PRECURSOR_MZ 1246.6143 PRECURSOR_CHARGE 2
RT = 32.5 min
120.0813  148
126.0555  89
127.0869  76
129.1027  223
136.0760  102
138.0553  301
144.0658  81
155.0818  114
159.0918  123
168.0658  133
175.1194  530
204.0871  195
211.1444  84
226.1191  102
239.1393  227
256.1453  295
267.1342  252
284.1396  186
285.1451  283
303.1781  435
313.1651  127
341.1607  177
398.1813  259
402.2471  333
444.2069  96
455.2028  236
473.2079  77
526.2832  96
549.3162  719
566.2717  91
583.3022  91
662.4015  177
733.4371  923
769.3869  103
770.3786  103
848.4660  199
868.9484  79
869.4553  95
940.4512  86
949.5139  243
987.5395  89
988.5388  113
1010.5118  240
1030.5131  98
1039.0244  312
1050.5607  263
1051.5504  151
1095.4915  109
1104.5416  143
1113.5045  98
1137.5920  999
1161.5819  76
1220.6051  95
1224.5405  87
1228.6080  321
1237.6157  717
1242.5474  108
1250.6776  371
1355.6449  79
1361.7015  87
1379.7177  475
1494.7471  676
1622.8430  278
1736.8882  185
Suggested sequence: [Acetyl]-ELMGPWNKDEISTTDAIFVQR
Confidence: very low, 25%
Assigned peaks:
mz,ion
120.0813,immonium F
127.0869,int GP-CO
144.0658,a1
155.0818,int GP
159.0918,immonium W
175.1194,y1
256.1453,int PW-CO
267.1342,b2-H2O
284.1396,int PW
285.1451,b2
303.1781,y2
341.1607,int GPW
398.1813,int PWN
402.2471,y3
455.2028,int GPWN
473.2079,b4
549.3162,y4
662.4015,y5
733.4371,y6
848.4660,y7
868.9484,y15²⁺
869.4553,y15²⁺ iso1
949.5139,y8
1010.5118,y17²⁺
1030.5131,y18-NH3²⁺
1039.0244,y18²⁺
1050.5607,y9
1095.4915,b9-H2O
1104.5416,y19²⁺
1113.5045,b9
1137.5920,y10
1224.5405,b10-H2O
1237.6157,prec-H2O²⁺
1242.5474,b10
1250.6776,y11
1355.6449,b11
1361.7015,y12-H2O
1379.7177,y12
1494.7471,y13
1622.8430,y14
1736.8882,y15

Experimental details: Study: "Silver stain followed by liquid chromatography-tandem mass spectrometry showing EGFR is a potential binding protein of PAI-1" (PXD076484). The sample comes from Homo sapiens. Recorded for this sample: strain: Panc-1; material: pancreatic ductal adenocarcinoma cells; treatment: pull-down with bait Flag-PAI-1; extract: anti-Flag immunoprecipitate. The peptides result from digestion with trypsin. Acquired on Q Exactive Plus with HCD.